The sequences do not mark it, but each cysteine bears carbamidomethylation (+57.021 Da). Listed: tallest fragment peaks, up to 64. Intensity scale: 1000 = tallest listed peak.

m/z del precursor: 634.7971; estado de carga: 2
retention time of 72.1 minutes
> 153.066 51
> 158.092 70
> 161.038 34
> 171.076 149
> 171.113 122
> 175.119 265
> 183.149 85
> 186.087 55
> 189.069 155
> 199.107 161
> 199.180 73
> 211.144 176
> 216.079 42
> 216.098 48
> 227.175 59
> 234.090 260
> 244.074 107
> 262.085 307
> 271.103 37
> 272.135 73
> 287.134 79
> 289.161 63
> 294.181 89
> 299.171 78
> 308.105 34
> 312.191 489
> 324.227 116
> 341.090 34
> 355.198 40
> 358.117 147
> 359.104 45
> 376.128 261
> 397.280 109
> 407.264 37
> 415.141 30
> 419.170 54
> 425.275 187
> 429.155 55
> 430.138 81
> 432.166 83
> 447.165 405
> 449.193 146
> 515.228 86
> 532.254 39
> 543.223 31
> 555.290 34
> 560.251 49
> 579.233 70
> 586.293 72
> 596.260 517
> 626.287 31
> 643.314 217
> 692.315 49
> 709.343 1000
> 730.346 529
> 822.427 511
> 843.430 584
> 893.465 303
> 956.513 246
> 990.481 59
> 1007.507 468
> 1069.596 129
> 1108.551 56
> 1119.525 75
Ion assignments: y1 +R 175.119, y2 +N 289.161, y3 +C 449.193, y4 +F 596.260, y5 +I 709.343, y6 +I 822.427, y7 +A 893.465, y8 +N 1007.507, y9 +T 1108.551, b2 +CT 262.085, b3 +N 376.128, b4 +A 447.165, b5 +I 560.251, y1-NH3 158.092, y2-NH3 272.135, y3-NH3 432.166, y4-NH3 579.233, y5-NH3 692.315, y8-NH3 990.481, b2-H2O 244.074, b3-H2O 358.117, b3-NH3 359.104, b4-H2O 429.155, b4-NH3 430.138, b5-NH3 543.223, a2 234.090, a4 419.170, a5 532.254, parent-NH3 2+ 626.287, int NA 186.087, int II-CO 199.180, int TN 216.098, int II 227.175, int TNA 287.134, int NAI 299.171, int FC 308.105
Matches:
- CTNAIIFCNR: 99%
PTMs: only the fixed ones | Calculated monoisotopic mass: 1267.5802 Da | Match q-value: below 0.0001 | Protein's organism: Ruegeria pomeroyi | Order not fixed by the main ion series: none
Apparently also in the isolation window: TPLIISGPAQDR, charge 2, m/z 634.35; its peaks: b2 199.107, b3 312.191, b4 425.275, y5 586.293, y6 643.314, y7 730.346, y8 843.430, y9 956.513, y10 1069.596

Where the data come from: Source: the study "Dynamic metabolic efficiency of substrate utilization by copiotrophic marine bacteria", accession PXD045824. The study covers Alteromonas macleodii and Ruegeria pomeroyi DSS-3. Proteins were subjected to digestion with trypsin. Instrument for these spectra: Orbitrap Fusion.